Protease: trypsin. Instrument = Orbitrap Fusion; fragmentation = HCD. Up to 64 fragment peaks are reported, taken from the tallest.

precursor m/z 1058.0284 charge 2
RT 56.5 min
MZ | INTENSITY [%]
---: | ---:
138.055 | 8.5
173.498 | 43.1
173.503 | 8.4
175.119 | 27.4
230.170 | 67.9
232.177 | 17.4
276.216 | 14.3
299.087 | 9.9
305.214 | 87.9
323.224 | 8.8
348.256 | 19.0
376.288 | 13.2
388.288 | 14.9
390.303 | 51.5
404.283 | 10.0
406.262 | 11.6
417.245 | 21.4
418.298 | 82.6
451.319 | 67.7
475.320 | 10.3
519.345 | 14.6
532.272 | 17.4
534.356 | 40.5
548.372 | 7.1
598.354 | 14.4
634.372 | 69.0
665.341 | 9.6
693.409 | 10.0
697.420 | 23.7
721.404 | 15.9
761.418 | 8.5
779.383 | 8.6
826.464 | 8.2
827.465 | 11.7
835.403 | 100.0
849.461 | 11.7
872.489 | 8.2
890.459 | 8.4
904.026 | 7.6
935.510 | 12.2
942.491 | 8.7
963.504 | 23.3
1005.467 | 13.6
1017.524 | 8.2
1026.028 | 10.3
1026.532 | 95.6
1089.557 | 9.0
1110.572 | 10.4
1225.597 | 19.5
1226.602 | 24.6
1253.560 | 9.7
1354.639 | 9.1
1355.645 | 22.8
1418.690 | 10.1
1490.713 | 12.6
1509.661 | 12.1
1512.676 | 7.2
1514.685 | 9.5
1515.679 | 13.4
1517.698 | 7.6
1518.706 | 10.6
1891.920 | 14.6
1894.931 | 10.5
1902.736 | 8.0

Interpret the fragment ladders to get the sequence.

Precursor m/z 1058.0284 at 2+ works out to 2114.042 Da neutral mass.

y series, C-terminal residue first, counted from water plus a proton (19.018):
y1 451.319: +432.301 = K(+304.21)
y2 598.354: +147.035 = M(+15.99)
y3 761.418: +163.064 = Y
y4 890.459: +129.041 = E
The whole peptide (MH+) lies 1224.59 above the last y ion, matching an unresolved gap

We read the b series from the N-terminus, starting from a proton (1.007):
b1 418.298: +417.291 = L/I with the terminal +304.21
b2 519.345: +101.047 = T
b3 634.372: +115.027 = D
b4 721.404: +87.032 = S
b5 849.461: +128.057 = Q
b6 963.504: +114.043 = N
b7 1110.572: +147.068 = F
b8 1225.597: +115.025 = D
b9 1354.639: +129.042 = E
b10 1517.698: +163.059 = Y
From the last b ion to the whole peptide (MH+ - H2O): 579.34 = maybe K(+304.21) + M(+15.99); order not shown

Peptide match (tmtpro)-LTDSQNFDEYM(ox)K(tmtpro); calc. mass 2114.049 Da. The mass differences alone cannot distinguish L from I.

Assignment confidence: 0.99
Assigned peaks:
tag ion: 305.214
a1: 390.303
b1: 418.298
y1: 451.319
b2: 519.345
y2-CH4SO: 534.356
y2: 598.354
b3: 634.372
a4: 693.409
y3-CH4SO: 697.420
b4: 721.404
y3: 761.418
y4-CH4SO: 826.464
b5: 849.461
y4: 890.459
a6: 935.510
b6: 963.504
p-CH4SO++: 1026.028
b7: 1110.572
b8: 1225.597
b8 13C: 1226.602
b9: 1354.639
b10: 1517.698
b10 13C: 1518.706